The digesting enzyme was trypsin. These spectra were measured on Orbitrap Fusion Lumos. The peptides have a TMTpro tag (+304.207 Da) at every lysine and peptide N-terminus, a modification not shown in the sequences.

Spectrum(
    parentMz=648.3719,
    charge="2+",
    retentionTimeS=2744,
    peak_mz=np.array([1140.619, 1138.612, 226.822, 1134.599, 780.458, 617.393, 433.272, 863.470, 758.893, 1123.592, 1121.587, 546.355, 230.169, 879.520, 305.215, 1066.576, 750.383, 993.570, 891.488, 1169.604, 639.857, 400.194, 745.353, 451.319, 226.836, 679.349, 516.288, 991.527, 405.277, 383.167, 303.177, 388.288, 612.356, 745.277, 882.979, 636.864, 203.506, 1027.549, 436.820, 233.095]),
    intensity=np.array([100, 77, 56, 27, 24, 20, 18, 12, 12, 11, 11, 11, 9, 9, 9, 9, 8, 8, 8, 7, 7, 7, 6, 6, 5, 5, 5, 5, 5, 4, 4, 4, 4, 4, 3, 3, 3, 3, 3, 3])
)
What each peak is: 303.177 y2; 516.288 y4; 679.349 y5; 750.383 y6; 863.470 y7; 433.272 b1; 546.355 b2; 617.393 b3; 780.458 b4; 879.520 b5; 993.570 b6; 400.194 y3-NH3; 405.277 a1; 639.857 precursor-NH3^2; 305.215 tag ion
Call: QLAYVNQR (0.99)
Mods: only the fixed ones
Theoretical neutral mass: 1294.7318 Da
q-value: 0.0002
Neutral mass: 1294.729 Da
Order not fixed by the main ion series: Q7-R8